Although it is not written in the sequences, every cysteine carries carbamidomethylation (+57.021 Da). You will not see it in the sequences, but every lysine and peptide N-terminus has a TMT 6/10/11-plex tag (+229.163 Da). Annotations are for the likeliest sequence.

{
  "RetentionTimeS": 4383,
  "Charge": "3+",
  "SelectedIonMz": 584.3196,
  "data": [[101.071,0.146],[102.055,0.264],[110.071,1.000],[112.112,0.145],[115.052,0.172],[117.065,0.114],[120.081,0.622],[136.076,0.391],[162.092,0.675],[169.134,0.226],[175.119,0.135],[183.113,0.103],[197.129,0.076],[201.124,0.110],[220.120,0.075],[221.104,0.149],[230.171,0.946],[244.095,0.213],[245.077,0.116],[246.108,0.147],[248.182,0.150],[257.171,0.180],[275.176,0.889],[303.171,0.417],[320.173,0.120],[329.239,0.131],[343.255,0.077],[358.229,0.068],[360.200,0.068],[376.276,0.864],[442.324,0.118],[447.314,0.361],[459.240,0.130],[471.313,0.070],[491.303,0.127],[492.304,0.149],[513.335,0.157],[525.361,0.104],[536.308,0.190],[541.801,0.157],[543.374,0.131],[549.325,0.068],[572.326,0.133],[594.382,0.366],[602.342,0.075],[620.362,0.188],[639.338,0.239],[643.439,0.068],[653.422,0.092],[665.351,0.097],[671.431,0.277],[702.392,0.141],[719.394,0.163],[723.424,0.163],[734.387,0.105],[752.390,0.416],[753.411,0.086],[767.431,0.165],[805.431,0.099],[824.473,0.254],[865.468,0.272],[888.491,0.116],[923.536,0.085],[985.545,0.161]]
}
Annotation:
- y1 +K, 376.276
- y2 +H, 513.335
- y2^2+, 257.171
- b2 +ND, 459.240
- b3 +L, 572.326
- b4 +F, 719.394
- immonium H, 110.071
- immonium F, 120.081
- cleaved tag, 230.171
Proposed sequence: NDLFVSDAFHK, 0.90
Elemental formula: C75[13C]8H125N17[15N]2O22
Calculated mass: 1749.9456 Da
Precursor error: -4.9 ppm
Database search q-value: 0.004

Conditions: Sample from Canis lupus. The sample: material: serum. The peptides come from proteins digested with trypsin. Spectra from Q Exactive.